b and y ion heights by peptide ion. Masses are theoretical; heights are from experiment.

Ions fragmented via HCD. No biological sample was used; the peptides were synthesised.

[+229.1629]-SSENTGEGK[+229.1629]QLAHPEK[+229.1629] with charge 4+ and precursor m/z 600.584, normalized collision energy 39
301.689 450 y3++
317.202 30 b1
370.219 120 y4++
376.276 270 y1
404.234 30 b2
462.279 10 y6++
489.301 20 y9+++
505.318 230 y2
533.277 80 b3
599.988 110 b13+++
602.371 999 y3
647.320 90 b4
674.859 150 b9++
675.353 100 b15+++
733.448 20 y9++
738.888 280 b10++
795.430 270 b11++
805.389 40 b6
810.467 20 y5
826.480 20 y11++
830.949 450 b12++
899.478 70 b13++
934.432 20 b7

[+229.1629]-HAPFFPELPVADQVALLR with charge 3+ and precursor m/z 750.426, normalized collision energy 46
175.119 230 y1
219.637 50 b2++
268.163 230 b3++
288.203 50 y2
341.697 130 b4++
367.229 659 b1
401.287 30 y3
415.232 20 b5++
438.266 999 b2
472.324 70 y4
535.319 50 b3
571.393 50 y5
682.387 320 b4
699.451 270 y6
814.478 70 y7
829.456 160 b5
885.515 150 y8
984.584 70 y9
1055.551 20 b7
1081.636 210 y10
1194.720 20 y11

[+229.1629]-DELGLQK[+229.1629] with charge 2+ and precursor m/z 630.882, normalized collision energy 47
345.197 719 b1
376.276 440 y1
474.240 999 b2
504.334 340 y2
587.324 340 b3
644.345 729 b4
674.440 280 y4
757.429 220 b5
787.524 60 y5
885.488 100 b6
916.567 70 y6

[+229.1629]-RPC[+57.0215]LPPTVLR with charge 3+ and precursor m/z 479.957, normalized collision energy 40
175.119 999 y1
193.639 80 b1++
242.166 80 b2++
288.203 110 y2
293.190 80 y5++
322.181 180 b3++
341.716 140 y6++
378.723 290 b4++
386.271 100 b1
387.271 70 y3
427.249 330 b5++
475.776 140 b6++
483.324 220 b2
488.319 180 y4
526.300 390 b7++
526.800 220 y9++
575.834 90 b8++
585.372 729 y5
632.376 60 b9++
643.355 60 b3
682.425 639 y6
756.439 80 b4
795.509 60 y7
955.539 30 y8
1051.592 90 b7
1052.592 170 y9

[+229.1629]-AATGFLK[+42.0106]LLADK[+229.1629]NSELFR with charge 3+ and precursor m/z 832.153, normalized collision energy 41
175.119 719 y1
301.207 719 b1
322.187 140 y2
372.244 509 b2
435.271 400 y3
473.292 320 b3
480.789 100 b7++
530.314 569 b4
537.331 30 b8++
561.827 949 y7++
564.314 110 y4
619.341 60 y8++
651.346 160 y5
654.859 100 y9++
677.382 999 b5
711.401 120 y10++
765.389 140 y6
767.943 70 y11++
790.466 659 b6
852.996 70 y12++
865.534 20 b12++
909.538 60 y13++
922.556 30 b13++
960.572 549 b7
966.072 20 b14++
983.072 30 y14++
1011.583 50 y15++
1030.593 90 b15++
1062.107 50 y16++
1073.656 240 b8
1087.135 20 b16++
1097.625 50 y17++
1122.647 360 y7
1160.669 90 b17++
1186.740 110 b9
1237.674 120 y8
1257.777 20 b10
1308.711 250 y9
1372.804 70 b11
1421.795 180 y10
1534.879 100 y11
1704.985 40 y12

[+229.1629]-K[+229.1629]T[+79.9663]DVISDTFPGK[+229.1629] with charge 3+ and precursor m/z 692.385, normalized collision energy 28
265.679 180 y3++
339.213 40 y4++
376.276 120 y1
384.725 200 b2++
433.297 90 y2
442.238 529 b3++
491.772 420 b4++
530.350 999 y3
548.314 450 b5++
591.830 50 b6++
649.344 460 b7++
677.418 180 y4
699.868 110 b8++
773.402 380 b9++
778.466 190 y5
893.493 60 y6
980.525 220 y7
1093.609 130 y8
1192.677 100 y9
1307.704 50 y10